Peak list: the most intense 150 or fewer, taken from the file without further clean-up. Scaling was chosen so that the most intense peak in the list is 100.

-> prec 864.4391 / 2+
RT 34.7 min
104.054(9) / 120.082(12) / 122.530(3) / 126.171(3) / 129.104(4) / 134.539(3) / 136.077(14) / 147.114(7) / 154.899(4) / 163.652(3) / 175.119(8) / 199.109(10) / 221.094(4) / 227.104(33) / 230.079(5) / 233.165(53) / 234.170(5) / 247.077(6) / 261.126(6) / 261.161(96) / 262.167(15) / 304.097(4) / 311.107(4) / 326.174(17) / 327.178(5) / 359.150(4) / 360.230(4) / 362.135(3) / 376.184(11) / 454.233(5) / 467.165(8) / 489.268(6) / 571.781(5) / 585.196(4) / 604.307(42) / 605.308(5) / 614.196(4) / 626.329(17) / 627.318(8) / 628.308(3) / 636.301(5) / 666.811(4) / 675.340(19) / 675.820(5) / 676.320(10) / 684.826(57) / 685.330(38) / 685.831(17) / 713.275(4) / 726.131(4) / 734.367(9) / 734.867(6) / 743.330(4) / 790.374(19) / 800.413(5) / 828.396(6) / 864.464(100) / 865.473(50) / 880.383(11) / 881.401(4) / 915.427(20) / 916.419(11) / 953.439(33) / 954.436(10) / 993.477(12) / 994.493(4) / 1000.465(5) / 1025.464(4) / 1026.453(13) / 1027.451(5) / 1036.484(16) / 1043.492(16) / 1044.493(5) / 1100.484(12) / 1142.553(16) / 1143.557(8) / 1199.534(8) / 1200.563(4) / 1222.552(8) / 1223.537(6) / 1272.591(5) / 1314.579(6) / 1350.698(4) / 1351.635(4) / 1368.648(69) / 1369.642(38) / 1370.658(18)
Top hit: IFVPEVQSSDHINDK - very strong, 99%
Modifications: none | Calculated monoisotopic mass: 1726.8526 Da | Bonds covered: 11 of 14 | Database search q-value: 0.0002 | From protein: Mitochondrial transcription factor 1 (MTF1, P14908)
Fragment assignments:
ion	m/z
y1	147.11
y3	376.18
y4	489.27
y5	626.33
y7	828.40
y8	915.43
y9	1043.49
y10	1142.55
y10^2	571.78
y11^2	636.30
y12	1368.65
y12^2	684.83
y13^2	734.37
b2	261.16
b3	360.23
y1-18	129.10
y9-18	1025.46
y9-17	1026.45
y12-17	1351.64
y12-18^2	675.82
y12-17^2	676.32
a2	233.17
internal-PE-28	199.11
internal-PE	227.10
internal-ND	230.08
internal-VPE	326.17
internal-PEVQ	454.23
Imm-F	120.08
a2+i	234.17
b2+i	262.17
internal-VPE+i	327.18
y12^2+i	685.33
y12^2+2i	685.83
y13^2+i	734.87
y9-17+i	1027.45
y9+i	1044.49
y10+i	1143.56
y12+i	1369.64

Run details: The origin of the sample is Saccharomyces cerevisiae. Sample conditions: material: mitochondria; genotype: fmp40 deletion; method: Orbitrap Exploris 480, DDA positive mode. The protein sample was treated with trypsin for digestion. Which fragmentation method? HCD.